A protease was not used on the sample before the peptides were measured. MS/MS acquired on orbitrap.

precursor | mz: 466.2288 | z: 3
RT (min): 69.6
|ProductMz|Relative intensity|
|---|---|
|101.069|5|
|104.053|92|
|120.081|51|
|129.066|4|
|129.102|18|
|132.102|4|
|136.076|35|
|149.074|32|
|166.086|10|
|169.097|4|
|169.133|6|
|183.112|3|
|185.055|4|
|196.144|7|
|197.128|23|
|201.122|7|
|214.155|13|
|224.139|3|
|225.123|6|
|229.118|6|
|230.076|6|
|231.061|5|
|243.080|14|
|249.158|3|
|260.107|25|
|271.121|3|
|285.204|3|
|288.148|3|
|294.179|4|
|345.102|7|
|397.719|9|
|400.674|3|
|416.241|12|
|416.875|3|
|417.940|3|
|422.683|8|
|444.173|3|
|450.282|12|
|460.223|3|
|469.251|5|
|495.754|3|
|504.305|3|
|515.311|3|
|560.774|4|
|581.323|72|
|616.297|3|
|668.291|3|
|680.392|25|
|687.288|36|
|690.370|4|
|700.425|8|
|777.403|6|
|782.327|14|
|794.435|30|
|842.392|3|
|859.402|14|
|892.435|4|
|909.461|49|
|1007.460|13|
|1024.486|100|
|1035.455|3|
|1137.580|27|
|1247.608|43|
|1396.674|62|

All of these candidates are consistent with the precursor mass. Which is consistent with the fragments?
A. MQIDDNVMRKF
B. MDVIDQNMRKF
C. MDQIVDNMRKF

Option A: MQIDDNVMRKF. b and y ions matched to peaks: 12 for A, 5 for B and 6 for C.

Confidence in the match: 99%
Explained peaks: 101.069 is immonium Q, 104.053 is immonium M, 120.081 is immonium F, 166.086 is y1, 201.122 is int ID-CO, 229.118 is int ID, 230.076 is int DN, 231.061 is int DD, 243.080 is b2-NH3, 260.107 is b2, 285.204 is int RK, 288.148 is int MR, 294.179 is y2, 345.102 is int DDN, 397.719 is y6^2, 416.241 is int MRK, 444.173 is int DDNV, 450.282 is y3, 460.223 is p-H2O^3, 515.311 is int VMRK, 560.774 is y9-NH3^2, 581.323 is y4, 616.297 is b10^2, 680.392 is y5, 777.403 is y6-NH3, 794.435 is y6, 892.435 is y7-NH3, 909.461 is y7, 1007.460 is y8-NH3, 1024.486 is y8, 1137.580 is y9, 1247.608 is y10-H2O, 1396.674 is p